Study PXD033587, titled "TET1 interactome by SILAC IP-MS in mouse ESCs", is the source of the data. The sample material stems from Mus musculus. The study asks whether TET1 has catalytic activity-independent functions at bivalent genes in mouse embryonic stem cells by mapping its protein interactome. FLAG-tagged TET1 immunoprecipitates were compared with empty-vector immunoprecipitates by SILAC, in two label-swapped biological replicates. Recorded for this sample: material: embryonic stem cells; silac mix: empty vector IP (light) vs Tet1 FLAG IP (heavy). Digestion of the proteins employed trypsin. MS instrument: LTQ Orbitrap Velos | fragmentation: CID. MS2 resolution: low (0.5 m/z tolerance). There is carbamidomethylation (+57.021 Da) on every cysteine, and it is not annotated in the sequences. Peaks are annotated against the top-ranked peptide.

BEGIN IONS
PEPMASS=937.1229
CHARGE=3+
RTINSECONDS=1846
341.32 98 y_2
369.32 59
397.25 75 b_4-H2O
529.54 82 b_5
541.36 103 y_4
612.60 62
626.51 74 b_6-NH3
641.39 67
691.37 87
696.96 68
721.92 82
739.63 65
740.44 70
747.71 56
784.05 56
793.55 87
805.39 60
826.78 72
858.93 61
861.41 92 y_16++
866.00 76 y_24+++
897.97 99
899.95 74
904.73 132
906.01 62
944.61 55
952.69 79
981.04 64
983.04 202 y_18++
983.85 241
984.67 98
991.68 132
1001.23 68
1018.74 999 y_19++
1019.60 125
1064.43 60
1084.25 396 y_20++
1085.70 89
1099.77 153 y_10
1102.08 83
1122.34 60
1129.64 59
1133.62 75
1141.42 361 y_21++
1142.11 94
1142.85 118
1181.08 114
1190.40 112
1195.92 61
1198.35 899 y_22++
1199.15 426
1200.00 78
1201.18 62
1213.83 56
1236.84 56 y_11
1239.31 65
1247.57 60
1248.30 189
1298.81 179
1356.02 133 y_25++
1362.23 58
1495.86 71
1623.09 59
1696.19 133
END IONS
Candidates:
#1 VDTVNNMADELINSGHSDAATIAEWK[Label:13C(6)15N(2)] (confidence 99%)
Calculated mass: 2808.3116 Da; Precursor mass error: +12.6 ppm; Explained intensity: 46%; Bond coverage: 12 of 25; Source protein: Spectrin beta chain, non-erythrocytic 1 (Sptbn1, Q62261); Taxon: Mus musculus; Precursor neutral mass: 2808.347 Da; Order taken from the database: T3-V4, D9-E10, L11-G15, S17-I22, A23-E24, W25-K26